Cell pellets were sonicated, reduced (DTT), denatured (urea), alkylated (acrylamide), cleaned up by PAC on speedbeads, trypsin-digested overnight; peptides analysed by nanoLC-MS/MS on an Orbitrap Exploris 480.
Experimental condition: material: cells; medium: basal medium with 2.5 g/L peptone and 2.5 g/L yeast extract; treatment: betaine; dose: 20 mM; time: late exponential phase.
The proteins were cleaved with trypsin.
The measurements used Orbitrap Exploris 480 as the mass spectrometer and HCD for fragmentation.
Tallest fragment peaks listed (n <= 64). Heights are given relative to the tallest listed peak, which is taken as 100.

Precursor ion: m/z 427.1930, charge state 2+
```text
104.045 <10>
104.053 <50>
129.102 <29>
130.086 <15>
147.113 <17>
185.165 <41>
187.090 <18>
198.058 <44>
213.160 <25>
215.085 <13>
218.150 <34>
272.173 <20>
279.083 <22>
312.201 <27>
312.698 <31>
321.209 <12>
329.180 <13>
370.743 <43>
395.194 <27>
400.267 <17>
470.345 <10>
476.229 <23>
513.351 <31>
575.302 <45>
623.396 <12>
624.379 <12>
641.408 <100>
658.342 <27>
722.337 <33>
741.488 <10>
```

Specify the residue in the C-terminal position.
Lysine [K].

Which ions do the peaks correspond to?
147.113 y1 +K | 218.150 y2 +A | 575.302 y5 +VEE | 722.337 y6 +M[Oxidation] | 279.083 b2 +MM[Oxidation] | 129.102 y1-H2O | 130.086 y1-NH3 | 329.180 y3-H2O | 658.342 y6-CH4SO | 215.085 b2-CH4SO | 395.194 p-CH4SO²⁺ | 104.053 imm. M

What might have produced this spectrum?
MM[Oxidation]VEEAK
P(correct): 0.90
Runners-up: M[Oxidation]MVEEAK (0.10)
These differ only in where the modification sits.

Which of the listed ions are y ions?
y1, y2, y5 and y6.

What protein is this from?
Methyltetrahydrofolate cobalamin methyltransferase (CPZ25_011950, A0A4P9C8U9), residues 144 to 150.

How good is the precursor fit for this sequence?
m/z calculated: 427.1933. Resulting error: -0.8 ppm.

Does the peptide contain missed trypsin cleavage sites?
None were missed.